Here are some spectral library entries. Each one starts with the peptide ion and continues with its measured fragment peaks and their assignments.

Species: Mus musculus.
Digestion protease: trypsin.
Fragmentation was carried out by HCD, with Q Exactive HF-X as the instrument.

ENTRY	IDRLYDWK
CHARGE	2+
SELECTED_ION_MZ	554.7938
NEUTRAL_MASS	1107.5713
# MZ, abundance, Annotation
84.045, 11, 
84.081, 50, immonium K-NH3
86.097, 100, immonium L/I
88.040, 6, immonium D
101.071, 6, 
102.055, 8, 
110.072, 24, 
120.081, 27, 
129.102, 75, y1-H2O+
130.065, 7, 
130.086, 34, y1-NH3+
136.076, 14, immonium Y
147.113, 53, y1+
159.091, 29, immonium W
169.133, 8, 
170.060, 6, 
173.092, 5, 
173.128, 20, 
175.119, 11, 
187.107, 8, 
199.107, 7, 
200.139, 9, 
201.123, 20, a2+
215.138, 6, 
217.929, 9, 
233.164, 5, 
244.166, 10, 
246.123, 7, 
247.107, 7, 
261.159, 14, 
264.135, 8, 
274.118, 6, 
284.171, 5, 
288.171, 14, 
294.181, 24, 
296.197, 8, 
298.154, 6, 
301.186, 9, 
316.167, 13, y2-NH3+
333.192, 54, y2+
342.128, 8, 
368.194, 5, b3-NH3+
374.241, 5, 
385.221, 5, b3+
499.286, 9, 
545.303, 13, 
548.284, 11, int. DRLY
566.596, 10, 
661.363, 5, b5+
665.345, 6, 
674.366, 5, 
701.367, 6, 
701.866, 8, 
703.402, 13, 
709.873, 6, 
721.898, 5, 
730.398, 8, 
743.404, 6, 
757.402, 8, 
764.909, 5, 
765.414, 9, 
773.917, 22, 
776.393, 71, b6+
962.464, 6, b7+
Probability: 0.98

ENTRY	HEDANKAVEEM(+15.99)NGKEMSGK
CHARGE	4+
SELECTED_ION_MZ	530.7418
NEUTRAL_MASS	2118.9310
# MZ, abundance, Annotation
147.113, 10, y1+
169.097, 2, 
175.119, 7, 
181.061, 2, 
199.072, 2, 
216.098, 23, 
226.119, 4, 
226.156, 10, 
244.093, 7, 
244.166, 100, 
267.111, 4, b2+
269.124, 2, 
286.152, 4, 
287.133, 17, 
291.167, 2, y3+
297.193, 2, 
313.117, 2, 
314.117, 2, 
315.203, 29, 
332.129, 2, 
339.648, 3, b6-NH3++
374.674, 5, b7-H2O++
375.170, 2, b10+++
382.136, 3, b3+
383.678, 3, b7++
422.207, 2, y4+
442.176, 5, 
444.263, 2, 
449.748, 2, 
451.170, 2, 
453.171, 3, b4+
459.250, 2, 
460.192, 3, 
466.174, 2, 
467.761, 3, 
474.686, 2, 
479.161, 2, 
496.185, 2, 
497.171, 2, 
510.733, 2, 
513.211, 3, 
513.331, 2, 
514.197, 6, 
514.277, 4, 
522.805, 12, 
523.295, 15, 
526.486, 2, p-NH3++++
551.250, 3, y5+
567.217, 3, b5+
584.241, 2, 
596.261, 2, 
619.261, 3, y11-H2O++
622.285, 3, 
628.270, 2, y11++
677.806, 4, y12++
678.298, 2, 
695.311, 2, b6+
713.319, 3, y13++
806.448, 2, 
820.501, 2, 
850.399, 2, 
899.469, 3, 
916.495, 3, 
934.515, 3, 
Probability: 0.99